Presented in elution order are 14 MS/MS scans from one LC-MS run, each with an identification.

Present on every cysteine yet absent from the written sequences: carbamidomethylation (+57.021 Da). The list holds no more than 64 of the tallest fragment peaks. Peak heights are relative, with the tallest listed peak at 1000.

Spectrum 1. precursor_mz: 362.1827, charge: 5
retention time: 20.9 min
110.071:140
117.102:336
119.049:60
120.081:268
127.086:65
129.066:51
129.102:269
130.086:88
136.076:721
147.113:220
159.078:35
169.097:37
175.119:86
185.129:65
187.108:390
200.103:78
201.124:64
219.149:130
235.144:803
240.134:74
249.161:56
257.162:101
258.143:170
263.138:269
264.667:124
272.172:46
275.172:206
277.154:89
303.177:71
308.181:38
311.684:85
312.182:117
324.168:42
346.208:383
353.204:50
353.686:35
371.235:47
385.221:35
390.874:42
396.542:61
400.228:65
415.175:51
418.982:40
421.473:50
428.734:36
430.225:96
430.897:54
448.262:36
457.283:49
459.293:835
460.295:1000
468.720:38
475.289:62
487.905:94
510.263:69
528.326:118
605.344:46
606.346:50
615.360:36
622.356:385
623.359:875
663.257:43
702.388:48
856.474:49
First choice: IDVEGHHYGPSSPQRK 0.85
Molecular formula: C78H119N25O25
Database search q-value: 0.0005
Source protein: Glycerophosphocholine cholinephosphodiesterase ENPP6 (Enpp6, Q8BGN3)
Fragment matches:
ion	m/z
imm Y	136.076
y1-H2O	129.102
y1	147.113
imm H	110.071
y4++	264.667
y4	528.326
y1-NH3	130.086
y9++	510.263
y7++	400.228
a2	201.124
y8	856.474
y6	702.388
y5++	308.181
y5	615.360
y8++	428.734

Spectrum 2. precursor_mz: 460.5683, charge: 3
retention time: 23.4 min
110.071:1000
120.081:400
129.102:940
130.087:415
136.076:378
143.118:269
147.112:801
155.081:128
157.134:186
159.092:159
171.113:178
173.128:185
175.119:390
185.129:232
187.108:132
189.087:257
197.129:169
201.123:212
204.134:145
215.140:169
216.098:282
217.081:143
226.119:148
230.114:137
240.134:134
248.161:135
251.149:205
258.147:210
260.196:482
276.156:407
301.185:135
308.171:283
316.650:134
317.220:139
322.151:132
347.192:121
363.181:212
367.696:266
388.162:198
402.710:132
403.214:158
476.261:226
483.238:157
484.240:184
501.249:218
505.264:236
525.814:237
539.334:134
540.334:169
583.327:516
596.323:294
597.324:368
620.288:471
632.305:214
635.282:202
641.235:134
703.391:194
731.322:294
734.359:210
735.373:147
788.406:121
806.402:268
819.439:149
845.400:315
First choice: NGLHLPQDTQEK 0.90
Molecular formula: C58H94N18O21
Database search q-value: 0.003
Source protein: Thimet oligopeptidase (Thop1, Q8C1A5)
Fragment matches:
ion	m/z
imm H	110.071
y1-H2O	129.102
y1	147.112
y5	620.288
y1-NH3	130.087
y2	276.156
y7	845.400
y6-NH3	731.322
GLH internal	308.171
y4	505.264
HLPQ internal	476.261
y2-H2O	258.147

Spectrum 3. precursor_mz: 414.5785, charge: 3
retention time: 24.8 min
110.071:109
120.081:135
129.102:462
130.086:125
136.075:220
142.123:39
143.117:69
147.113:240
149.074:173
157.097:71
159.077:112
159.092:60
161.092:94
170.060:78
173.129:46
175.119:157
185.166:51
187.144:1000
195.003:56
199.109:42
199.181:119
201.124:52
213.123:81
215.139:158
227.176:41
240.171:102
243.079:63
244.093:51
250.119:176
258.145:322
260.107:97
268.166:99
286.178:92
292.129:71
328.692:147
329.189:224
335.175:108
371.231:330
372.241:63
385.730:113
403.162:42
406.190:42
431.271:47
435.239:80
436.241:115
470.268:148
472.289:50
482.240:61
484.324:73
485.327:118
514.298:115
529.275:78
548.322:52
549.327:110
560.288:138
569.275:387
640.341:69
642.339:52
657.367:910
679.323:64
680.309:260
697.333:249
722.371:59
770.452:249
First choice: TLTGVLPERQK 0.99
Molecular formula: C54H96N16O17
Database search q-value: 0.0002
Fragment matches:
ion	m/z
a2	187.144
y5	657.367
y1-H2O	129.102
LTGV internal	371.231
y2-NH3	258.145
y6	770.452
y1	147.113
y5++	329.189
b2	215.139
y1-NH3	130.086
y9++	514.298
y6++	385.730
y5-NH3	640.341
y3	431.271
Likely also present: MQSFGMK/2 at m/z 414.69, with b2 260.107, y3 335.175, y4 482.240, y5 569.275, y6 697.333

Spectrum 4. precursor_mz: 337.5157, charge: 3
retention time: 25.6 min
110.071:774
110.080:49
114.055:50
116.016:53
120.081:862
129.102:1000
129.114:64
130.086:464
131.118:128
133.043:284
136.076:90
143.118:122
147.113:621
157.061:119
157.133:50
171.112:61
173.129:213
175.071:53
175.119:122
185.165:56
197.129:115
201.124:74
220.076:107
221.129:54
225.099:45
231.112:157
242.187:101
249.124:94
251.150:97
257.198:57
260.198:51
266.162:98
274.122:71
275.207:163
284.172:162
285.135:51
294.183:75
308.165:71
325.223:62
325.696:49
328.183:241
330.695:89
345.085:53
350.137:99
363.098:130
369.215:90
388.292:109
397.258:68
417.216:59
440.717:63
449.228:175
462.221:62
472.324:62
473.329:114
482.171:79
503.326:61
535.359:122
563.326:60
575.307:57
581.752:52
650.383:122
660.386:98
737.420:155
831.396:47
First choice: LCSDFLKK 0.99
Molecular formula: C45H75N11O13S
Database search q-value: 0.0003
Fragment matches:
ion	m/z
y1-H2O	129.102
imm F	120.081
y1	147.113
y1-NH3	130.086
imm C(cam)	133.043
y7++	449.228
y2	275.207
y6	737.420
CSD internal	363.098
y4	535.359
y5	650.383
y3	388.292
SDF internal	350.137
y6++	369.215
b2	274.122
y7-NH3++	440.717
y2-H2O	257.198
CSD-H2O internal	345.085
y5++	325.696

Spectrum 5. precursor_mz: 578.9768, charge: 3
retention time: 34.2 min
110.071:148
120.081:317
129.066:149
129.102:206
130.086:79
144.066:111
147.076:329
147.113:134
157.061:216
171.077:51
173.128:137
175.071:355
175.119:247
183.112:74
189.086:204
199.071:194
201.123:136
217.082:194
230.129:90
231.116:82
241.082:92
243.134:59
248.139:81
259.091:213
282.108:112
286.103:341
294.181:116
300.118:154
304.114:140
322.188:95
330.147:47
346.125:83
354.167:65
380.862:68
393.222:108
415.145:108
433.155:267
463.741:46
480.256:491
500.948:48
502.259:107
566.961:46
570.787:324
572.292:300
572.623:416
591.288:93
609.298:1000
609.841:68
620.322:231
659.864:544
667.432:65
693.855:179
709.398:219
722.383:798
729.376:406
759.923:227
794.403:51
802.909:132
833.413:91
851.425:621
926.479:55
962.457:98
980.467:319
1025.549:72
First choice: DTTVTGLGRGQQQVFK 0.90
Molecular formula: C74H123N23O25
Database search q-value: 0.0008
Source protein: Trifunctional enzyme subunit alpha, mitochondrial (Hadha, Q8BMS1)
Fragment matches:
ion	m/z
y12++	659.864
imm F	120.081
y14++	759.923
y13++	709.398
y1-H2O	129.102
a2	189.086
b2-H2O	199.071
b2	217.082
b3-H2O	300.118
y1	147.113
y2	294.181
y1-NH3	130.086
Likely also present: SSEEIESAFR/2 at m/z 577.77, with b2 175.071, y1 175.119, b3 304.114, y2 322.188, y3 393.222, b4 433.155, y4 480.256, y5 609.298, y6 722.383, y7 851.425, y8 980.467

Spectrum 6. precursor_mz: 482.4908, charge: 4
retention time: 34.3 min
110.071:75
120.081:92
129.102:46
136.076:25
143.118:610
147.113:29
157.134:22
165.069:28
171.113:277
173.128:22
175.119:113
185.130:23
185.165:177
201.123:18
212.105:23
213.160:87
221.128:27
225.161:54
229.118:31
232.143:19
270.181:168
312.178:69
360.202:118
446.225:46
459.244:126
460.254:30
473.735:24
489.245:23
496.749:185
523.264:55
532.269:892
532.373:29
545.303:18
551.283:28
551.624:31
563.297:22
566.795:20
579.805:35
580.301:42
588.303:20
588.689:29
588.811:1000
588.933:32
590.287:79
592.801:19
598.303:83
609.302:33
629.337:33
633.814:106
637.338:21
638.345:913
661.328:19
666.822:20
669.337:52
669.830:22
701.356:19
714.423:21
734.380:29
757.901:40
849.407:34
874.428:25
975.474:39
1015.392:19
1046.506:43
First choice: M[Oxidation]QHLIAREAEAAMFHR 0.90
Molecular formula: C82H131N27O23S2
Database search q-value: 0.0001
Fragment matches:
ion	m/z
y3	459.244
y1	175.119
b11++	633.814
imm F	120.081
b10++	598.303
y4	590.287
imm H	110.071
y2	312.178
b12++	669.337
y13++	757.901
y10++	609.302
y14+++	551.283
b2-CH4SO	212.105
b8-H2O++	489.245
y5	661.328
y12++	701.356

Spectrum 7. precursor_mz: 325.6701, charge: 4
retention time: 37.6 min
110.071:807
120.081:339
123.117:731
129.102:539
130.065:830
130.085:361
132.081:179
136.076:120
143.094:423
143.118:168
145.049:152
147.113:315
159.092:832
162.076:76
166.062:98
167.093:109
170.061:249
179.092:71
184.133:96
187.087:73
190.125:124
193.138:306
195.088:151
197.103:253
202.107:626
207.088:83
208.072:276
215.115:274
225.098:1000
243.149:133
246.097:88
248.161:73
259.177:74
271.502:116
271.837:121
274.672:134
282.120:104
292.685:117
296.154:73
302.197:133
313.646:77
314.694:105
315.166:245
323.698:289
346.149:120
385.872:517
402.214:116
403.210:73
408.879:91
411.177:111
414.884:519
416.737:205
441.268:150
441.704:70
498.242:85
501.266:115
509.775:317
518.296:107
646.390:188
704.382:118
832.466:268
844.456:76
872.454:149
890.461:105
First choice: GSHWWERLTK 0.99
Molecular formula: C60H86N18O15
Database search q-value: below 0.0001
Source protein: Very-long-chain (3R)-3-hydroxyacyl-CoA dehydratase 3 (Hacd3, Q8K2C9)
Fragment matches:
ion	m/z
imm W	159.092
imm H	110.071
y1-H2O	129.102
y9+++	414.884
y8+++	385.872
y1-NH3	130.085
y7++	509.775
y1	147.113
y5++	323.698
y6	832.466
y6++	416.737
y5	646.390
y7-NH3++	501.266
SHW internal	411.177
y5-H2O++	314.694
b3	282.120
y4++	259.177
y2	248.161

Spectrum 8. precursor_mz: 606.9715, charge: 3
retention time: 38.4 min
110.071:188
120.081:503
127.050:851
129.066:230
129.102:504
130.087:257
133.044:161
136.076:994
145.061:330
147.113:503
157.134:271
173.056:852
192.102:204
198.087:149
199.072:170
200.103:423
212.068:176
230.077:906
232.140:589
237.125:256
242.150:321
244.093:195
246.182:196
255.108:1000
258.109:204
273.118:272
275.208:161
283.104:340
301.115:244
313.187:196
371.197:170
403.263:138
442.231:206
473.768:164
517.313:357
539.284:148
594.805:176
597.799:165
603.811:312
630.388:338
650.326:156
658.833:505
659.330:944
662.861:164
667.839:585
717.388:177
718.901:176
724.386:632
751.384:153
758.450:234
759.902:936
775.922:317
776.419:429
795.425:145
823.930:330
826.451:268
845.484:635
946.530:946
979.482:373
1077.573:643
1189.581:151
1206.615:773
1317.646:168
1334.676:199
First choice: GDGAALQEMTSQINQKK 0.99
Molecular formula: C74H127N23O28S
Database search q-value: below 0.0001
Source protein: Pre-rRNA-processing protein TSR2 homolog (Tsr2, Q8C8T8)
Fragment matches:
ion	m/z
y8	946.530
y11-NH3++	659.330
y13++	759.902
b3	230.077
b2	173.056
y10	1206.615
y9	1077.573
y7	845.484
y12++	724.386
y11++	667.839
y11-H2O++	658.833
y1-H2O	129.102
y1	147.113
GAA internal	200.103
y4	517.313
b4-H2O	283.104
y5	630.388
y15++	823.930
a2	145.061
LQ internal	242.150
y10++	603.811
a4	273.118
y1-NH3	130.087
b4	301.115
y6	758.450
GA internal	129.066
ALQE internal	442.231
QE internal	258.109
y11	1334.676
ALQ internal	313.187
DGA internal	244.093
y10-H2O++	594.805
b3-H2O	212.068
y11-NH3	1317.646
y8++	473.768
y2	275.208
y13-NH3++	751.384
y10-NH3	1189.581
y9++	539.284
y14++	795.425
y3	403.263

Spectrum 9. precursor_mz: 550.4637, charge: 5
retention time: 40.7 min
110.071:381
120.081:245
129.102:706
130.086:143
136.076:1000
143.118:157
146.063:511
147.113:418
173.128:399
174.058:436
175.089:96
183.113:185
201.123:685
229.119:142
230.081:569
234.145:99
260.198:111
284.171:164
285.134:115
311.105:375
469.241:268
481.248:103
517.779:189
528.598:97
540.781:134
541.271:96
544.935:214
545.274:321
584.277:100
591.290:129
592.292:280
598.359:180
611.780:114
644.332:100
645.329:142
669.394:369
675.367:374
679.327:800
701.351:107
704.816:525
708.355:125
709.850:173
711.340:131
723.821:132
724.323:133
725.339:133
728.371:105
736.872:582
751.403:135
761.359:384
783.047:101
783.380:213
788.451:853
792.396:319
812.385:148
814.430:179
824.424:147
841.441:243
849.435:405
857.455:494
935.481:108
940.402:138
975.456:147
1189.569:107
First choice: [Acetyl]-MDLQRPDSYQGGAGPHFSEHVLHK 0.90
Molecular formula: C120H178N36O37S
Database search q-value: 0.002
Source protein: small monomeric GTPase (Rab37, Q8BQX0)
Fragment matches:
ion	m/z
imm Y	136.076
y1-H2O	129.102
y14++	736.872
a1	146.063
b1	174.058
y1	147.113
imm H	110.071
imm F	120.081
b6	783.380
y2	284.171
y1-NH3	130.086
y13++	708.355
y21+++	783.047
y11++	644.332
Likely also present: KADIGIAMGISGSDVSK/3 at m/z 550.29, with y2 234.145, y6 592.292, b7 669.394, y7 679.327, y9 849.435, b9 857.455

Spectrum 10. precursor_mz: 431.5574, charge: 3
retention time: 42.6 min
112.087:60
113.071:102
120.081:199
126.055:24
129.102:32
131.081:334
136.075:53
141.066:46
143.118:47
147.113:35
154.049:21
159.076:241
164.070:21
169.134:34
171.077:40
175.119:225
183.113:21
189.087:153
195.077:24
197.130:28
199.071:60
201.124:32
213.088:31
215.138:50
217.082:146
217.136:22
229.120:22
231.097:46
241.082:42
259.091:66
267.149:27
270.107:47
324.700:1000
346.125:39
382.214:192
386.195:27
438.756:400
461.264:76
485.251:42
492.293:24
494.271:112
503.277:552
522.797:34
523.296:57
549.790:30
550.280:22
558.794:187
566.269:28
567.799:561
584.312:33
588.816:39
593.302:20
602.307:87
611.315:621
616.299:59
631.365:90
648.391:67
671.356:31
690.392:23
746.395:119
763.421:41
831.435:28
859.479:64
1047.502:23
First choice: ASEELDGLFRR 0.99
Molecular formula: C55H89N17O19
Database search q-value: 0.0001
Fragment matches:
ion	m/z
y5++	324.700
y10++	611.315
y9++	567.799
y8++	503.277
y7++	438.756
a2	131.081
b2	159.076
y1	175.119
imm F	120.081
y6++	382.214
y9-H2O++	558.794
SE-CO internal	189.087
SE internal	217.082
y6-NH3	746.395
y8-H2O++	494.271
y5-NH3	631.365
y10-H2O++	602.307
y3-NH3	461.264
y5	648.391
EE internal	259.091
y7-NH3	859.479
imm R-NH3	112.087
SE-H2O internal	199.071
b3-H2O	270.107
b2-H2O	141.066
EE-CO internal	231.097
EE-H2O internal	241.082
y6	763.421
SEE internal	346.125
LD-CO internal	201.124
LD internal	229.120

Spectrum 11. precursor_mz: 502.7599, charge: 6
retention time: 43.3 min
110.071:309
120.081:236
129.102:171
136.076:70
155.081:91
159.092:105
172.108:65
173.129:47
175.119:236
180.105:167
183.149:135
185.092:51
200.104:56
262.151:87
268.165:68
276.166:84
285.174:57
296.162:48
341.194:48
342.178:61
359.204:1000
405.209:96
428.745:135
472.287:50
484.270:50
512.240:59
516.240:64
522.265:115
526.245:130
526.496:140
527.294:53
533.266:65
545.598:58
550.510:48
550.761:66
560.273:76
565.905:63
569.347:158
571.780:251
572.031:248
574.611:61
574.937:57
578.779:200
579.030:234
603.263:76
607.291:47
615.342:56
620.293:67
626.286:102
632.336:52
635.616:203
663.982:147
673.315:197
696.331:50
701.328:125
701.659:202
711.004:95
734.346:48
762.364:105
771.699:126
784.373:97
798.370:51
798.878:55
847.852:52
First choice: QAILGDHPSSFRHDGYGSHGPLLPLPSR 0.90
Molecular formula: C134H203N41O39
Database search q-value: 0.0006
Source protein: Heterogeneous nuclear ribonucleoprotein L-like (Hnrnpll, Q921F4)
Fragment matches:
ion	m/z
y3	359.204
imm H	110.071
imm F	120.081
y1	175.119
y3++	180.105
y5	569.347
y2	262.151
y5-H2O++	276.166
imm Y	136.076
GPL internal	268.165
a2	172.108
y3-NH3	342.178
y5++	285.174
b2	200.104
y14+++	484.270
y4	472.287
y3-H2O	341.194
b3-NH3	296.162

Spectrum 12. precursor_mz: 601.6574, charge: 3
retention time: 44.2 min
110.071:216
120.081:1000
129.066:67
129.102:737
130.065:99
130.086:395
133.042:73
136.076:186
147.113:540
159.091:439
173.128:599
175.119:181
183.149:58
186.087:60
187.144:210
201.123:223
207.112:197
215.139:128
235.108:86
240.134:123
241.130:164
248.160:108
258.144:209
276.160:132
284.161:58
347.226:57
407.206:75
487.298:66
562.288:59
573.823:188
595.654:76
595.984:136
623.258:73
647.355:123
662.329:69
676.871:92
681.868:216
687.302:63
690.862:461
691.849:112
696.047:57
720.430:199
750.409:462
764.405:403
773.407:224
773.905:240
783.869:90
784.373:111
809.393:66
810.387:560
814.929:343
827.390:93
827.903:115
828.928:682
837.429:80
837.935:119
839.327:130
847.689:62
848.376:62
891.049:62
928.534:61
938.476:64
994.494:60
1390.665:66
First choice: TRPQAPRLPEFSFEK 0.90
Molecular formula: C82H127N23O23
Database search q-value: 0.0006
Fragment matches:
ion	m/z
imm F	120.081
y1-H2O	129.102
b14++	828.928
y1	147.113
b13++	764.405
y1-NH3	130.086
y13++ iso1	773.905
y13++	773.407
b12-H2O++	681.868
y2-H2O	258.144
b10++	573.823
b2-NH3	241.130
precursor-NH3+++	595.984
y2	276.160
b11++	647.355
precursor-H2O+++	595.654

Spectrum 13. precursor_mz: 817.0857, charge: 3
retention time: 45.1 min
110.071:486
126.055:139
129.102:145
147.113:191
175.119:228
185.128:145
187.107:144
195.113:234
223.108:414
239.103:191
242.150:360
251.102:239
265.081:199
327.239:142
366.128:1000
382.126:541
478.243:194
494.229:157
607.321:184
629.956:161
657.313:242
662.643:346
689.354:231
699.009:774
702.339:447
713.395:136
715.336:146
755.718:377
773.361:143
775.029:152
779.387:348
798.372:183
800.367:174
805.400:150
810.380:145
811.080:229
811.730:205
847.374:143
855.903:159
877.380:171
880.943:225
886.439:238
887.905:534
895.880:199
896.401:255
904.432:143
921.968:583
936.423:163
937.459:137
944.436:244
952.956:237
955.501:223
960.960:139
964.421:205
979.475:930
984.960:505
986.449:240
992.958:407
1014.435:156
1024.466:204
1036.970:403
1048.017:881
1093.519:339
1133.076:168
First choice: LAGLHDAILRMPHGYDTQVGER 0.90
Molecular formula: C106H169N33O32S
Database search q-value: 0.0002
Fragment matches:
ion	m/z
y17++	979.475
y18++	1048.017
y16++	921.968
imm H	110.071
b3	242.150
y21+++	779.387
y15++	886.439
y6	689.354
precursor-H2O+++	811.080
y1	175.119
b16++	880.943
y9	1024.466
b6	607.321
y20++	1133.076
b2	185.128
y13++	773.361
b13++	713.395

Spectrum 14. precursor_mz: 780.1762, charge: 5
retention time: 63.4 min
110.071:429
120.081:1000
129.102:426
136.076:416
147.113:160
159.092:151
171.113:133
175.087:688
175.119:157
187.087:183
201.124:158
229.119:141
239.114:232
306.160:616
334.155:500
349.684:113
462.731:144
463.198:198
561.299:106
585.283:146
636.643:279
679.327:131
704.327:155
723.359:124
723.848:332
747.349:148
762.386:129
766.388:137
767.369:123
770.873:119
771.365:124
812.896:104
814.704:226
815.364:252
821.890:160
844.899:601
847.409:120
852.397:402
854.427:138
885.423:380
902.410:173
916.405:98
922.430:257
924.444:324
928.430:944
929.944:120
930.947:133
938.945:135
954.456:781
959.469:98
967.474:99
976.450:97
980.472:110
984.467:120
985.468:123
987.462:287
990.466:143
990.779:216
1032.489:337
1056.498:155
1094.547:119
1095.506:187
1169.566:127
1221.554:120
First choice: THSDSKPYGPTSVGLDFSLPGMEHVYGIPEHADSLR 0.90
Molecular formula: C172H258N46O56S
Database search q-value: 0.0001
Source protein: Neutral alpha-glucosidase AB (Ganab, Q8BHN3)
Fragment matches:
ion	m/z
imm F	120.081
y17++	954.456
imm H	110.071
imm Y	136.076
y8	924.444
y17+++	636.643
b2	239.114
b16++	821.890
y1	175.119
y15+++	585.283
y8++	462.731
b18++	938.945
b13++	679.327
y23+++	847.409
b18-H2O++	929.944
y10	1094.547
y6++	349.684
y5	561.299
b16-H2O++	812.896
b8	916.405

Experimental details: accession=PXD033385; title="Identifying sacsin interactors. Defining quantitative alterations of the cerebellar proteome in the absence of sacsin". The study's record names Homo sapiens and Mus musculus. Conditions of this sample: strain: C57BL/6; material: cerebellum; genotype: Sacs knockout; extract: whole tissue lysate (8 M urea); method: Orbitrap Exploris 480. The digesting enzyme was trypsin. Peptides were fragmented with HCD.